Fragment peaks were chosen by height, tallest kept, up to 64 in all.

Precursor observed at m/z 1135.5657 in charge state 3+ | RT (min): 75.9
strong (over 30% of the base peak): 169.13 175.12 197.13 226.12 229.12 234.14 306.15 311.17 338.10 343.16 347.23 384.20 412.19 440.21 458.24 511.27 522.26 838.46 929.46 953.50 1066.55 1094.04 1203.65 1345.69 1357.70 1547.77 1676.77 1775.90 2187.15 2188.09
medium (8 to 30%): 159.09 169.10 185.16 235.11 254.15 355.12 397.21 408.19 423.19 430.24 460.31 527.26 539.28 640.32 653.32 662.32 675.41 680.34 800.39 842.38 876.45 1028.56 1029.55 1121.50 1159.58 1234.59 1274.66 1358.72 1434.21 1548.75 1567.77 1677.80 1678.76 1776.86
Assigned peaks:
234.14 y2 +SK
347.23 y3 +L
460.31 y4 +L
675.41 y7 +GSA
838.46 y8 +Y
953.50 y9 +D
1203.65 y11 +HL
1274.66 y12 +A
1345.69 y13 +A
1547.77 y15 +SD
1775.90 y17 +VE
1094.04 y21++
229.12 b2 +ID
343.16 b3 +N
440.21 b4 +P
539.28 b5 +V
653.32 b7 +GG
800.39 b8 +F
423.19 b4-NH3
522.26 b5-NH3
226.12 internal-PAG
254.15 internal-PVG
311.17 internal-NPV
458.24 internal-PVGGF
159.09 imm(W)
Plausible peptides:
  IDNPVGGFSFALPAGWVESDAAHLDYGSALLSK (0.99)
Molecular formula: C156H230N38O48
Monoisotopic mass: 3403.6725 Da
Precursor error: +0.8 ppm
Cleavages seen: 18 of 32
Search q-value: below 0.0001
Protein: Alanine and proline-rich secreted protein Apa (apa, P9WIR6)
Position in protein: 113-145
Species: Mycobacterium tuberculosis
Neutral mass: 3403.675 Da

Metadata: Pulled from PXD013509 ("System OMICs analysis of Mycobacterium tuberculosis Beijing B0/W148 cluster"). The sample was taken from Mycobacterium tuberculosis. Cells grown statically in Middlebrook 7H9 with OADC, bead-beating lysis, SDS/DTT, 1D SDS-PAGE, in-gel trypsin digestion (fractionated or total load), C18 cleanup; nano-LC C18 with Q Exactive HF, data-dependent top-25 HCD. Proteolysis: trypsin.